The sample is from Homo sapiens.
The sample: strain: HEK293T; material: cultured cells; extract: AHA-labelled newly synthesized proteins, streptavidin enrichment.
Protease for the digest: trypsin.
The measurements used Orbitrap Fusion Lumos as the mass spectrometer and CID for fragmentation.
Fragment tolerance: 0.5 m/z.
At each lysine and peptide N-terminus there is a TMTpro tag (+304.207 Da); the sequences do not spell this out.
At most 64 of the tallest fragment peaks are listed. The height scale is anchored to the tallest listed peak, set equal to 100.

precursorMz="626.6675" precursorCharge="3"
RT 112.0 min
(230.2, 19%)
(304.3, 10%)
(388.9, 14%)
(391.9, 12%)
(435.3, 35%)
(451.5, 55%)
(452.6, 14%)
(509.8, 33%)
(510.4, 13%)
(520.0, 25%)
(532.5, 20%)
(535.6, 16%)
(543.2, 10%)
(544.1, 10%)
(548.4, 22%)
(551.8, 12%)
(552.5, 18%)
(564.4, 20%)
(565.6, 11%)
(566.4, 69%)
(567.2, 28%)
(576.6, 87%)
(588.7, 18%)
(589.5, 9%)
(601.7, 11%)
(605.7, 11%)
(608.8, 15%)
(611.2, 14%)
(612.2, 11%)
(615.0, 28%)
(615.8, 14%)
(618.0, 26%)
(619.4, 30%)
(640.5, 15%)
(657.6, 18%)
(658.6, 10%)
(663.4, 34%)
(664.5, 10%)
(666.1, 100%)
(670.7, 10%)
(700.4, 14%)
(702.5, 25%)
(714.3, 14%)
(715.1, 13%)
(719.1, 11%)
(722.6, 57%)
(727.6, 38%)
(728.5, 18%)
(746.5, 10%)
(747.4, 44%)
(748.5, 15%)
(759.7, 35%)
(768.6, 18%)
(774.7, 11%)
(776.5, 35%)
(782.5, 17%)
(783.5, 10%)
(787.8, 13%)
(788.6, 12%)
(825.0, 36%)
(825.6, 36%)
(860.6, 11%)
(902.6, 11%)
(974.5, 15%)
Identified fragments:
b9 2+ 666.1
b7 2+ 566.4
b10 2+ 722.6
y6 747.4
y3 435.3
b4 776.5
b3 663.4
b6 2+ 509.8
y5 619.4
y4 548.4
y6 isotope 748.5
y8 974.5
y9 2+ 551.8
y7 860.6
y2 304.3
b3 isotope 664.5
Call: DGWIQNLQALMER, probability 0.99
Theoretical neutral mass: 1876.9790 Da
Precursor mass error: +0.9 ppm
Explained intensity: 37%
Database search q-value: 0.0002
Protein: Tuberin (TSC2, P49815)
Location: 439-451
Observed mass: 1876.981 Da